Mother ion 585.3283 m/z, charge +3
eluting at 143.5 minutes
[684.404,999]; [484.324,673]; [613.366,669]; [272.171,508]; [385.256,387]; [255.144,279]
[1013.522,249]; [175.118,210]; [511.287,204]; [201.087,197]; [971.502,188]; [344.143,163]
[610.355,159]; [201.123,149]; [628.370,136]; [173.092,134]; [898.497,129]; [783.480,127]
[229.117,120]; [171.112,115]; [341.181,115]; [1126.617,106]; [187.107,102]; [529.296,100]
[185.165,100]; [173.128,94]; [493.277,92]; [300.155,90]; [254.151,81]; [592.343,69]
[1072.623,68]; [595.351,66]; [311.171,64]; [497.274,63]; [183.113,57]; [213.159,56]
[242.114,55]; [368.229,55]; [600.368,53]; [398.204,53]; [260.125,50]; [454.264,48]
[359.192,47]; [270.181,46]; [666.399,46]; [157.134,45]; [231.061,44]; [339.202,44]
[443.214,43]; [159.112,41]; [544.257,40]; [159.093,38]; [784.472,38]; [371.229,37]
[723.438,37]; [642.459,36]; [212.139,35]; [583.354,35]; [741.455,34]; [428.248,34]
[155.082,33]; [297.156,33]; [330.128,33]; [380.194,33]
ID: LGVSATVIDDVAEVLPR
Confidence: high
Theoretical neutral mass: 1752.9622 Da
Precursor error: +0.5 ppm
Matched intensity: 88%
Protein match: Ornithine cyclodeaminase (Rmet_3527, Q1LHH7)
Residues: 183-199
Peak labels: 684.40: y6 | 484.32: y4 | 613.37: y5 | 272.17: y2 | 385.26: y3 | 255.14: y2-NH3 | 1013.52: y9 | 175.12: y1 | 511.29: b6-H2O | 201.09: internal AE | 971.50: b10 | 344.14: internal IDD | 610.36: b7-H2O | 201.12: internal TV | 628.37: b7 | 173.09: internal AT | 898.50: y8 | 783.48: y7 | 229.12: internal ID | 171.11: b2 | 1126.62: y10 | 187.11: internal VS | 529.30: b6 | 185.17: internal VI-CO | 173.13: internal TV-CO | 300.16: internal VAE | 595.35: y5-H2O | 183.11: internal TV-H2O | 213.16: internal VI | 242.11: internal SAT-H2O | 368.23: y3-NH3 | 600.37: a7 | 260.13: internal SAT | 359.19: internal VSAT | 270.18: b3 | 666.40: y6-H2O | 231.06: internal DD | 339.20: b4-H2O | 443.21: internal VIDD | 159.11: internal VS-CO | 723.44: b8-H2O | 741.46: b8 | 428.25: b5 | 155.08: internal AT-H2O | 330.13: internal DDV

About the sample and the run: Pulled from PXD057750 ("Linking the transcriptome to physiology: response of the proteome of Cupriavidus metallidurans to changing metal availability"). The biological material was derived from Cupriavidus metallidurans CH34. The sample: medium: Tris-buffered mineral salt medium with sodium gluconate. The peptides result from digestion with trypsin. Tandem mass spectra were obtained on Orbitrap Exploris 480 by means of HCD fragmentation.